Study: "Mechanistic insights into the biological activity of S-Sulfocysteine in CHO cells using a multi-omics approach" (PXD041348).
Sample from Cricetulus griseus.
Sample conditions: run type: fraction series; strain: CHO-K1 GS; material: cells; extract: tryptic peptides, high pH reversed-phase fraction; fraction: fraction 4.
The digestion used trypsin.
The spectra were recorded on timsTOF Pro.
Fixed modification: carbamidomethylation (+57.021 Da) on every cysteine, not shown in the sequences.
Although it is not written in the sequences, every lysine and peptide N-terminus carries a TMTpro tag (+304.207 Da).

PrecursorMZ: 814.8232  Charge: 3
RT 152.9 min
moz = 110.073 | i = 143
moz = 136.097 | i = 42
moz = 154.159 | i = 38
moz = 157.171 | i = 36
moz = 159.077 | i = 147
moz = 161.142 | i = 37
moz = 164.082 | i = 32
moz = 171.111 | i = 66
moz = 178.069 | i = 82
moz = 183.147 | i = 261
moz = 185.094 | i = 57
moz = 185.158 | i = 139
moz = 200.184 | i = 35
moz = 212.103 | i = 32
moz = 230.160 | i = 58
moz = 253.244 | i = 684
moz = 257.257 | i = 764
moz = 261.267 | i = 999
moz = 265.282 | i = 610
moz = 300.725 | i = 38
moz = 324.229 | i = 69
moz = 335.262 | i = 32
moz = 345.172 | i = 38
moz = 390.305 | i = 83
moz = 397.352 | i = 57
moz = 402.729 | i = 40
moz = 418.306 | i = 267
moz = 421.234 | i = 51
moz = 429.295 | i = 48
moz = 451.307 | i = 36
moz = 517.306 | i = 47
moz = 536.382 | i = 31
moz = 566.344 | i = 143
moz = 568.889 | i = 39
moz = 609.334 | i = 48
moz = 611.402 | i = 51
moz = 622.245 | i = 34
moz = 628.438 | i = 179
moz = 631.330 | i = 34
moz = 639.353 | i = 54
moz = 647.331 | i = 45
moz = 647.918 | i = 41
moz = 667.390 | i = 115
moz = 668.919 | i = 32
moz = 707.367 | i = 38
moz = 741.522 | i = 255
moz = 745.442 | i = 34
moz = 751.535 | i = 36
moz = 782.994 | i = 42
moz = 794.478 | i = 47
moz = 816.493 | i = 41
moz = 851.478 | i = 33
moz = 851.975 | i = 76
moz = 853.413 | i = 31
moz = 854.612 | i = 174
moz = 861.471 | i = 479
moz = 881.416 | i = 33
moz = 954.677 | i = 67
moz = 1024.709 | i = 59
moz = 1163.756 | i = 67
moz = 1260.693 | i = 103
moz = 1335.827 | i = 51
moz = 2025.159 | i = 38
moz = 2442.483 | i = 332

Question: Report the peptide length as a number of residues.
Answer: A total of 19 residues.

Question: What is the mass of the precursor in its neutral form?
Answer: Take the m/z, subtract 1.00728, multiply what remains by 3, and you get 2441.448 Da.

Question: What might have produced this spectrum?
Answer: LPLLLVASAGTAAVGHTDK
Confidence: 99%

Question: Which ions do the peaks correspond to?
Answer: 110.073 = Imm-H; 324.229 = int. PLL; 390.305 = a1; 402.729 = y4++; 418.306 = b1; 536.382 = int. PLLLV; 566.344 = y2; 628.438 = b3; 667.390 = y3; 741.522 = b4; 851.478 = y15++; 854.612 = b5; 861.471 = y5; 1024.709 = b7; 1260.693 = y10; 2025.159 = y18

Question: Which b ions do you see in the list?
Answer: b1, b3, b4, b5 and b7.

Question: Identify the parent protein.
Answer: Pyridoxal-dependent decarboxylase domain-containing protein 1 (H671_1g2072, A0A061IPF9), residues 234 to 252; it is shared, with other genes numbering 5.